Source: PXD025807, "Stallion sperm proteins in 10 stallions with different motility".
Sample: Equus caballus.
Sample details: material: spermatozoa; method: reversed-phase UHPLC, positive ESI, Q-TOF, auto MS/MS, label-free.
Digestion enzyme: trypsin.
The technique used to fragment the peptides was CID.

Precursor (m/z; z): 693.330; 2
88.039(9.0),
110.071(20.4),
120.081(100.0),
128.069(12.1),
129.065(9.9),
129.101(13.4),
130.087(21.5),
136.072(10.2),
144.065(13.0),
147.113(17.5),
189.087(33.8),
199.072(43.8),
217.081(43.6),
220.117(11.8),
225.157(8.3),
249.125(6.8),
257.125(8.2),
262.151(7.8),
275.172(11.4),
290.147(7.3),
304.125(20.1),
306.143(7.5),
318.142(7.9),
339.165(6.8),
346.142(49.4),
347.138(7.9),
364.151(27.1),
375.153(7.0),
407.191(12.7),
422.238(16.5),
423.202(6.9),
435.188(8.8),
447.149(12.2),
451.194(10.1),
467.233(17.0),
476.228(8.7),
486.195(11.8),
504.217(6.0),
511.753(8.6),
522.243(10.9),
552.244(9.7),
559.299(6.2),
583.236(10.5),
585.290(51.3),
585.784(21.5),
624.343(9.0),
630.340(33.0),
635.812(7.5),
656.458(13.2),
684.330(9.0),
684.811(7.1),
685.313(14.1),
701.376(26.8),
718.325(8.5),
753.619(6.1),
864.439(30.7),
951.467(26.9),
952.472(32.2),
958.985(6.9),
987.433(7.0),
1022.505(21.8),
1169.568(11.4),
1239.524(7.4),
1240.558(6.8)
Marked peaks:
* 147.113 = y1
* 275.172 = y2
* 422.238 = y3
* 559.299 = y4
* 630.340 = y5
* 701.376 = y6
* 864.439 = y7
* 951.467 = y8
* 1022.505 = y9
* 511.753 = y9++
* 1169.568 = y10
* 585.290 = y10++
* 635.812 = y11++
* 217.081 = b2
* 364.151 = b3
* 435.188 = b4
* 1239.524 = b11
* 129.101 = y1-H2O
* 130.087 = y1-NH3
* 467.233 = y8-H2O++
* 199.072 = b2-H2O
* 346.142 = b3-H2O
* 504.217 = b5-H2O
* 88.039 = a1
* 189.087 = a2
* 407.191 = a4
* 684.330 = precursor-H2O++
* 684.811 = precursor-NH3++
* 249.125 = TF internal
* 306.143 = FAS internal
* 110.071 = imm H
* 120.081 = imm F
* 952.472 = y8 13C
Best candidate: DTFASYAAHFQK
Confidence: 0.99
Other contenders: none
PTMs: none | Molecular formula: C64H88N16O19 | Calculated monoisotopic mass: 1384.6412 Da | Matched intensity: 71% | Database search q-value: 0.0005